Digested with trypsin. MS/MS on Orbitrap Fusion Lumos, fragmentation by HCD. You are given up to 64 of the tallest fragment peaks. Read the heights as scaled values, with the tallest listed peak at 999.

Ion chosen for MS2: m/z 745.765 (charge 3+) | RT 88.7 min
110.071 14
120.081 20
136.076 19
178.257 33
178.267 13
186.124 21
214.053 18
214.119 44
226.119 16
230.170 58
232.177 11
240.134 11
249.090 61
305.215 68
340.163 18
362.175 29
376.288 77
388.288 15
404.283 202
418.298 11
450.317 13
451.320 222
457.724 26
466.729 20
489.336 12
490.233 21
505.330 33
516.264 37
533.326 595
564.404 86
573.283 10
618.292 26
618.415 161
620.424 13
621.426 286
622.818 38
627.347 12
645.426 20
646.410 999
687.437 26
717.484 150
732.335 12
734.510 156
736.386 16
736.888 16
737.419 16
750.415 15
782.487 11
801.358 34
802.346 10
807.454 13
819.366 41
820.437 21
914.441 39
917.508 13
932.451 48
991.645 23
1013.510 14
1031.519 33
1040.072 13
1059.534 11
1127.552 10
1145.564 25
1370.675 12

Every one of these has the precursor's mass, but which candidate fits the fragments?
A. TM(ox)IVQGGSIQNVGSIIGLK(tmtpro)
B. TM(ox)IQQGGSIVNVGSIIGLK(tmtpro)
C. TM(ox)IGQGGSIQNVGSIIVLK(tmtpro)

The answer is TM(ox)IQQGGSIVNVGSIIGLK(tmtpro), option B.

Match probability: 0.99
Identified fragments:
m/z 249.090: b2
m/z 305.215: whole tag
m/z 362.175: b3
m/z 451.320: y1
m/z 490.233: b4
m/z 564.404: y2
m/z 618.292: b5
m/z 621.426: y3
m/z 717.484: y4-NH3
m/z 732.335: b7
m/z 734.510: y4
m/z 801.358: b8-H2O
m/z 802.346: b8-NH3
m/z 819.366: b8
m/z 914.441: b9-H2O
m/z 932.451: b9
m/z 991.645: y7
m/z 1013.510: b10-H2O
m/z 1031.519: b10
m/z 1127.552: b11-H2O
m/z 1145.564: b11
m/z 1370.675: b14-H2O